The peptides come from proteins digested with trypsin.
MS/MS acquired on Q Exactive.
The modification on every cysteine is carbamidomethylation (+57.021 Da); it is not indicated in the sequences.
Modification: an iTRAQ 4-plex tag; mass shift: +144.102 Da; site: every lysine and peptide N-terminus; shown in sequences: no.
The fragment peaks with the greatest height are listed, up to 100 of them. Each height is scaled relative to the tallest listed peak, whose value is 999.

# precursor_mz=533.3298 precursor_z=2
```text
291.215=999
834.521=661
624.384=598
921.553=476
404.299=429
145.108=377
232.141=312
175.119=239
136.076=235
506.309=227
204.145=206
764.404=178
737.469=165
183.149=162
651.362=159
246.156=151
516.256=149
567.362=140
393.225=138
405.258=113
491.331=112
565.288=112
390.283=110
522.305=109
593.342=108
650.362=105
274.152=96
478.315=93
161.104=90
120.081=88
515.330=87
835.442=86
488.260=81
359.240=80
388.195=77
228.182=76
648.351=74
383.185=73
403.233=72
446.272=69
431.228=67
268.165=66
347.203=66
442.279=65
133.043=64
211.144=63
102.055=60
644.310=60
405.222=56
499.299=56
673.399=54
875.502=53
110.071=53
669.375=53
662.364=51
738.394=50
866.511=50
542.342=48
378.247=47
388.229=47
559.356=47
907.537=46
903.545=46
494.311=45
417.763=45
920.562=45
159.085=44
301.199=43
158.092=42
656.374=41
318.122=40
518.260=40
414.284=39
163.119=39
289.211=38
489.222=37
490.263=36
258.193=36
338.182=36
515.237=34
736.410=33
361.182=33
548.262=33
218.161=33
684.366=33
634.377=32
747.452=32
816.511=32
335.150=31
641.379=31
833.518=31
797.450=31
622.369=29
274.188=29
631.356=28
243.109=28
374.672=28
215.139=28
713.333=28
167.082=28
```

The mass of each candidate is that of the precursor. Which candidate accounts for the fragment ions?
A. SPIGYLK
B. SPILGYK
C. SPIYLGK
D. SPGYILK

The answer is A, SPIGYLK. Number of matched b and y ions: 11 for A, 7 for B, 7 for C and 7 for D.

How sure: very strong, 99%
Fragment annotation: {"291.215": "y1", "834.521": "y6", "624.384": "y4", "404.299": "y2", "145.108": "intact tag", "232.141": "b1", "136.076": "Imm-Y", "204.145": "a1", "737.469": "y5", "567.362": "y3", "431.228": "internal PIGY", "268.165": "internal PIG", "442.279": "b3", "499.299": "b4", "662.364": "b5", "417.763": "y6(2+)", "301.199": "a2", "414.284": "a3", "274.188": "y1-NH3"}